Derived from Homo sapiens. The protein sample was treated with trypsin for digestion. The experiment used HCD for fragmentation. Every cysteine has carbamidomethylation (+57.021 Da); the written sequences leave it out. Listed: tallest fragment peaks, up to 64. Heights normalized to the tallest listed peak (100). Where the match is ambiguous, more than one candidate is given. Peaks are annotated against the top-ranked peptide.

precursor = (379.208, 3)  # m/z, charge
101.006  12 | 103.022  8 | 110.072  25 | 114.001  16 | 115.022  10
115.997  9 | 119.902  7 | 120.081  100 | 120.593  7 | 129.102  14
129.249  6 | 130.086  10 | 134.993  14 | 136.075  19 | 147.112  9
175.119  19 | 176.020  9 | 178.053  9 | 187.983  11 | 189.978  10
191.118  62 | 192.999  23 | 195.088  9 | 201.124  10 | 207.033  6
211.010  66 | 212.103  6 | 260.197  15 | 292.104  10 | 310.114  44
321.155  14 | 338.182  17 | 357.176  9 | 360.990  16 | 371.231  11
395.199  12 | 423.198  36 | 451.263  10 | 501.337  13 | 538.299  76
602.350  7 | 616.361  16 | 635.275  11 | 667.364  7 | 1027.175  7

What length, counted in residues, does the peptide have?
A total of 10 residues.

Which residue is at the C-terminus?
Lysine [K].

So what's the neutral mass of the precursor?
1134.602 Da, where the mass equals 3 times (m/z − 1.00728).

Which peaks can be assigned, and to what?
[(147.11, "y1"), (260.20, "y2"), (501.34, "y4"), (616.36, "y5"), (195.09, "b2"), (310.11, "b3"), (423.20, "b4"), (212.10, "b4²⁺"), (635.28, "b6"), (129.10, "y1-H2O"), (130.09, "y1-NH3"), (371.23, "y3-NH3"), (292.10, "b3-H2O"), (395.20, "a4"), (357.18, "int(DIQ)"), (110.07, "immonium H")]

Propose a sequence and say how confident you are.
1) HGDLPDIQIK | secure